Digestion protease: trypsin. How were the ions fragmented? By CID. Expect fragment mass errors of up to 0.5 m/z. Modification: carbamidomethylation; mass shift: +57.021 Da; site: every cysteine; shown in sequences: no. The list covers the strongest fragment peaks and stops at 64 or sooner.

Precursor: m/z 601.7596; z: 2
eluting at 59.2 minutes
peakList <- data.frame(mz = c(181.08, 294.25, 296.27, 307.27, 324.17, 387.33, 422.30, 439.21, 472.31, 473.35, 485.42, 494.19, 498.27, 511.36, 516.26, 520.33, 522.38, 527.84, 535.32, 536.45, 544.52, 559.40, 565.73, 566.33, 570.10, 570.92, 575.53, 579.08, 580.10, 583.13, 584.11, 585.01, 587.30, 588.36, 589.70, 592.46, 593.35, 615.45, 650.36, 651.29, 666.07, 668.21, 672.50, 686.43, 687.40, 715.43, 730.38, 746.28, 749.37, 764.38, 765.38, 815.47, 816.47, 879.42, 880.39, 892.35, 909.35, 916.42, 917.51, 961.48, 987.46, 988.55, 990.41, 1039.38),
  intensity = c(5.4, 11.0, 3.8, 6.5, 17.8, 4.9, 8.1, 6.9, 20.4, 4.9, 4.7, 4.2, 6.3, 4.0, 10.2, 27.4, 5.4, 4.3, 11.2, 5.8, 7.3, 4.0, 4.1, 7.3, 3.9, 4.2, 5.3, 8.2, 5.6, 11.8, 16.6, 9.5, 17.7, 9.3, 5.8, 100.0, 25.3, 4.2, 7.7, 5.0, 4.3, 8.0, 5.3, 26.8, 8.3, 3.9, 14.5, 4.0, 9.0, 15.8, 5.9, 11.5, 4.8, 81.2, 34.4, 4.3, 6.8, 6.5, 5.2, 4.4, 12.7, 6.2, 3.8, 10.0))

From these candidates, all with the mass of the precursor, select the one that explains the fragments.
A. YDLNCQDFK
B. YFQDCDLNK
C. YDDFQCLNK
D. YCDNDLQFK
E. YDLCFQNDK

Answer: D
b and y ions that find a matching peak: 5 for A, 5 for B, 2 for C, 12 for D and 3 for E.

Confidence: firm
Matched peaks:
294.25 y2
422.30 y3
535.32 y4
764.38 y6
879.42 y7
520.33 y8++
324.17 b2
439.21 b3
668.21 b5
909.35 b7
892.35 b7-NH3
1039.38 y8 or b8-NH3
592.46 precursor-H2O++
765.38 y6 isotope
880.39 y7 isotope